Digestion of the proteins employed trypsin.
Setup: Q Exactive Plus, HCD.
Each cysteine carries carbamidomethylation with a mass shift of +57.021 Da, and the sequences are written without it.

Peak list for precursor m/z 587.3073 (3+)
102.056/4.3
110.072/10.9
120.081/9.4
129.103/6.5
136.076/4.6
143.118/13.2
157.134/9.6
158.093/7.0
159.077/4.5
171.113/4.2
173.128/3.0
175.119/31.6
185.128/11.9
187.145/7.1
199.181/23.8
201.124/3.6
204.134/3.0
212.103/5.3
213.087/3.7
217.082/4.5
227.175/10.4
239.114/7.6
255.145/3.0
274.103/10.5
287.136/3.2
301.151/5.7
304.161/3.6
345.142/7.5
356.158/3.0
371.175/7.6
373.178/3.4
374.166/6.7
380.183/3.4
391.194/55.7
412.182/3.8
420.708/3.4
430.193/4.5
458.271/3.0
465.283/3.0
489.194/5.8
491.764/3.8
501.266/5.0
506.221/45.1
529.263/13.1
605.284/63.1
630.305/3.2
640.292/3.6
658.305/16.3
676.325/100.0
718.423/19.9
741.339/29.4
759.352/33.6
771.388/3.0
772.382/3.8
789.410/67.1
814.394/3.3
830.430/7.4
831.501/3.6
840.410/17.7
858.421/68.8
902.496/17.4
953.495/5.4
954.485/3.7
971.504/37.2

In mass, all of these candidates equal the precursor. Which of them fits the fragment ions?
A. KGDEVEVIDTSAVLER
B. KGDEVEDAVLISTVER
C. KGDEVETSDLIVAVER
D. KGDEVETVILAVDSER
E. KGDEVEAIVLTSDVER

Best fit: D

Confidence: 99%
Interpreted peaks: 175.119 [y1]; 304.161 [y2]; 391.194 [y3]; 506.221 [y4]; 605.284 [y5]; 676.325 [y6]; 789.410 [y7]; 902.496 [y8]; 301.151 [b3]; 430.193 [b4]; 529.263 [b5]; 658.305 [b6]; 759.352 [b7]; 380.183 [b7++]; 858.421 [b8]; 971.504 [b9]; 158.093 [y1-NH3]; 287.136 [y2-NH3]; 374.166 [y3-NH3]; 489.194 [y4-NH3]; 772.382 [y7-NH3]; 412.182 [b4-H2O]; 640.292 [b6-H2O]; 741.339 [b7-H2O]; 371.175 [b7-H2O++]; 840.410 [b8-H2O]; 420.708 [b8-H2O++]; 953.495 [b9-H2O]; 954.485 [b9-NH3]; 501.266 [a5]; 830.430 [a8]; 143.118 [AV-CO internal]; 157.134 [LA-CO internal]; 171.113 [AV internal]; 173.128 [TV-CO internal]; 185.128 [LA internal]; 199.181 [IL-CO internal]; 201.124 [TV internal]; 217.082 [SE internal]; 227.175 [IL internal]; 102.056 [imm(E)]